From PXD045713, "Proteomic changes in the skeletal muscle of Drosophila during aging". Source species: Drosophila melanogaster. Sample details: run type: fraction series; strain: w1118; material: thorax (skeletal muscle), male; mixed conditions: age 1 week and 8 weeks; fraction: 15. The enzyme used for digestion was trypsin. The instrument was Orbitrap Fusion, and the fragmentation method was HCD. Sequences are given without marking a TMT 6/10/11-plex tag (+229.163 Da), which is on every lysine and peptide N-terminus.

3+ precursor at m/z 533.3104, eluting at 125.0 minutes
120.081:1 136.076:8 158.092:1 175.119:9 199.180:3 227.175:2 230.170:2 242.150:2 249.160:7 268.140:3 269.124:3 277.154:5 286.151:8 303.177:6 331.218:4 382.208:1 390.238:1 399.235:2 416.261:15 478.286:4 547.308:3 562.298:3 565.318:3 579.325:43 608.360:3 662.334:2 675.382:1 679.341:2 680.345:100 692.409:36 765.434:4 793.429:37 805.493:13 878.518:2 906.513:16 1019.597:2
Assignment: TFSDILLYIQR (confidence 99%)
Theoretical neutral mass: 1596.9078 Da
Mass error: +1.0 ppm
Explained intensity: 97%
Backbone bonds with an ion: 10 of 10
Protein's organism: Drosophila melanogaster
Labelled peaks:
immonium F: 120.081
immonium Y: 136.076
y1-NH3: 158.092
y1: 175.119
internal-IL-CO: 199.180
internal-IL: 227.175
intact tag: 230.170
internal-IQ: 242.150
internal-LY-CO: 249.160
internal-LY: 277.154
y2-NH3: 286.151
y2: 303.177
b1: 331.218
internal-LLY: 390.238
y3-NH3: 399.235
y3: 416.261
b2: 478.286
b3-H2O: 547.308
y4-NH3: 562.298
b3: 565.318
y4: 579.325
b4-H2O: 662.334
y5-NH3: 675.382
b4: 680.345
y5: 692.409
a5: 765.434
b5: 793.429
y6: 805.493
a6: 878.518
b6: 906.513
b7: 1019.597